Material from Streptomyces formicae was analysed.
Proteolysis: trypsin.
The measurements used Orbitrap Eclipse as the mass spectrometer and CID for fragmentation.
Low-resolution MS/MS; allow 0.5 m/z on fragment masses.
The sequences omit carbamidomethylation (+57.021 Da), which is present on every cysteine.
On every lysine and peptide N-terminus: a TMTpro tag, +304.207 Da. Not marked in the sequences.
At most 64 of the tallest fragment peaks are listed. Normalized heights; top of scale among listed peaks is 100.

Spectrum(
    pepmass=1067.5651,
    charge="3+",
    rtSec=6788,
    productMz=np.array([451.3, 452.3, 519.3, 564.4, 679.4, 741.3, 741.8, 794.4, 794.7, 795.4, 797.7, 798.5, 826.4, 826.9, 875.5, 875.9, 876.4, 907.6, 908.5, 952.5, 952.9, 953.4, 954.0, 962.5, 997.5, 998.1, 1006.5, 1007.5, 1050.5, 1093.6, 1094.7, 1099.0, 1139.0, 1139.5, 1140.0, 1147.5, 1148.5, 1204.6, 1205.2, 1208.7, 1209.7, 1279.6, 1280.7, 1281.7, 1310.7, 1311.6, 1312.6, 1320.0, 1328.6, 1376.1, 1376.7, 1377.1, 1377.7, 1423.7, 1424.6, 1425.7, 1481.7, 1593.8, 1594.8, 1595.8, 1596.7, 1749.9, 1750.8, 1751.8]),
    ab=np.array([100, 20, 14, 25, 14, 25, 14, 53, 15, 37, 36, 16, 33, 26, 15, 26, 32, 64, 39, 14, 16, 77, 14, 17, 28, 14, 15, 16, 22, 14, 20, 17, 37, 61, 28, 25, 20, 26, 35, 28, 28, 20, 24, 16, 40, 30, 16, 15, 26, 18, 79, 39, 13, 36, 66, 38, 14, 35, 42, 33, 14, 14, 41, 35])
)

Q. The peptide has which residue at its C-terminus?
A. Lysine, symbol K.

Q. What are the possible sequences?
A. DVPDETWYLGLGVTAADSVLDDLK (secure, 99%)

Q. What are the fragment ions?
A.
451.3	y1+
907.6	y5+
794.4	y4+
1594.8	b11+ isotope
908.5	y5+ isotope
1423.7	b9+
1593.8	b11+
826.4	b12++
1208.7	y8+
997.5	b16++
875.9	b13++
1204.6	b20++
1147.5	b7+
564.4	y2+
452.3	y1+ isotope
1279.6	y9+
1148.5	b7+ isotope
1376.1	b23++
1006.5	y6+
1749.9	b13+
519.3	b2+
952.5	b15-H2O++
1093.6	y7+
679.4	y3+

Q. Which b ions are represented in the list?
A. b2, b7, b9, b11, b12, b13, b16, b20 and b23.

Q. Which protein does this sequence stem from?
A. Iron(III) dicitrate transport system, periplasmic iron-binding protein FecB (KY5_2361c, A0A291Q6N9), residues 326 to 349.